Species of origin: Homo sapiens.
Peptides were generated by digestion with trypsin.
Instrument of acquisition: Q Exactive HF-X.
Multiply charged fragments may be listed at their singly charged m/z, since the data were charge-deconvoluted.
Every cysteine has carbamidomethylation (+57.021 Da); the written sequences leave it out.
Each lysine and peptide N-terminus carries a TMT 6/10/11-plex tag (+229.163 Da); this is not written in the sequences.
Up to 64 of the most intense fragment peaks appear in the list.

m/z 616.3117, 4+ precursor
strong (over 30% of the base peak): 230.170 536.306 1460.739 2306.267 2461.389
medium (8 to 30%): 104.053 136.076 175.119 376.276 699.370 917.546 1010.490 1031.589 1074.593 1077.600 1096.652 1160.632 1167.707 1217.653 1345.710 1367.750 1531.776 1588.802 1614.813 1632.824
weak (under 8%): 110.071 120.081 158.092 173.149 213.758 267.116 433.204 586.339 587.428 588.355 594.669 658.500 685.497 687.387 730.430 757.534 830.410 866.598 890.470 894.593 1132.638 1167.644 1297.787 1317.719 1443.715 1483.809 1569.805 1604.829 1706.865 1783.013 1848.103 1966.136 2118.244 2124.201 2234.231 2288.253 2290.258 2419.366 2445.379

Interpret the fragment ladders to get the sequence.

The precursor at m/z 616.3117 with charge 4+ has a neutral mass of 2461.218 Da.

y ladder, starting at 19.018 for water plus a proton, read from the C-terminus:
y1 376.276: +357.258 = K(+229.16)
y2 536.306: +160.030 = C(+57.02)
y3 699.370: +163.064 = Y
y4 830.410: +131.040 = M
What is left from the last y ion to MH+: 1631.81 = an unassigned stretch

From a start of one proton (1.007), the b ions read from the N-terminal end:
b? 917.546: +916.539 = an unassigned stretch
b? 1031.589: +114.043 = N
b? 1160.632: +129.043 = E
b? 1217.653: +57.021 = G
b? 1345.710: +128.057 = Q
b? 1460.739: +115.029 = D
b? 1531.776: +71.037 = A
b? 1632.824: +101.048 = T

From these steps alone: <gap 916.539>NEGQDATMYCK.

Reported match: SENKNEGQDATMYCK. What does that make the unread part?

[TMT6plex]-SENK[TMT6plex] weighs 916.538, for the gap of 916.539.
The whole peptide comes to 2461.219 Da, against 2461.218 measured.

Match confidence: 0.99
Peak assignments: 376.276 y1 | 536.306 y2 | 699.370 y3 | 830.410 y4 | 917.546 b4 | 1031.589 b5 | 1160.632 b6 | 1217.653 b7 | 1345.710 b8 | 1460.739 b9 | 1531.776 b10 | 1632.824 b11 | 1443.715 b9-NH3 | 1614.813 b11-H2O | 1132.638 a6 | 1317.719 a8 | 1604.829 a11 | 104.053 immonium M | 136.076 immonium Y | 230.170 whole tag